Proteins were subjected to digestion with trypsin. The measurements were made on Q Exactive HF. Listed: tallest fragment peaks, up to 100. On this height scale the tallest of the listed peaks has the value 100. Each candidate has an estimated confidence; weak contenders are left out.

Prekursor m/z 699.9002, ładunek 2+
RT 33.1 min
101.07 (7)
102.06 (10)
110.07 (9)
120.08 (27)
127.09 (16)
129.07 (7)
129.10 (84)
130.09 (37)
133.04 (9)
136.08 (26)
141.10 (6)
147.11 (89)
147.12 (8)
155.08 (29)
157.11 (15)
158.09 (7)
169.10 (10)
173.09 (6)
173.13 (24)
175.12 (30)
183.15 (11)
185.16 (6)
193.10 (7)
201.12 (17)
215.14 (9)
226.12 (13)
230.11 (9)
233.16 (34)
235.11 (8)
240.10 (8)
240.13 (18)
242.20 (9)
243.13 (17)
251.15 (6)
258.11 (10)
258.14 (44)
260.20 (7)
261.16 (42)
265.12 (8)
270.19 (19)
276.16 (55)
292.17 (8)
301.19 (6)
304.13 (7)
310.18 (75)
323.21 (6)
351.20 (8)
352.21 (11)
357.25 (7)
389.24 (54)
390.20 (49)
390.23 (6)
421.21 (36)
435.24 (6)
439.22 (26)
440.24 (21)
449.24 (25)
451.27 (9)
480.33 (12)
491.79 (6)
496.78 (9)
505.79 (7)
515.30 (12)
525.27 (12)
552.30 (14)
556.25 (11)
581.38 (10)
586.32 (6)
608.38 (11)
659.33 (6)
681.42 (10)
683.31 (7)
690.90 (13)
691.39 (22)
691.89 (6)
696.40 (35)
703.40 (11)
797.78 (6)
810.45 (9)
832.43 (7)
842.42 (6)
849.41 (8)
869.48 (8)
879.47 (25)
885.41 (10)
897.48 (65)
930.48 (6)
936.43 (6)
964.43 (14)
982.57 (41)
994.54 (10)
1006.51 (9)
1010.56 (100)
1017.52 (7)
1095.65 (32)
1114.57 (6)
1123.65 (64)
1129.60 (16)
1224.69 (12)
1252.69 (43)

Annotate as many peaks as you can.
y(1) = 147.11, y(2) = 276.16, y(3) = 389.24, y(6) = 703.40, y(6)^2+ = 352.21, y(10) = 1129.60, b(2) = 270.19, b(4) = 480.33, b(5) = 581.38, b(6) = 696.40, b(7) = 810.45, b(8) = 897.48, b(8)^2+ = 449.24, b(9) = 1010.56, b(9)^2+ = 505.79, b(10) = 1123.65, b(11) = 1252.69, y(1)-18 = 129.10, y(1)-17 = 130.09, y(2)-18 = 258.14, y(11)-18 = 1224.69, b(8)-18 = 879.47, b(8)-18^2+ = 440.24, b(9)-18^2+ = 496.78, a(2) = 242.20, a(8) = 869.48, a(9) = 982.57, a(10) = 1095.65, parent-18^2+ = 690.90, parent-17^2+ = 691.39, internal SI-28 = 173.13, internal SI = 201.12, internal LT = 215.14, internal IE = 243.13, imm E = 102.06

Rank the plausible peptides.
RIPLTDNSIIEK (prob. 99%)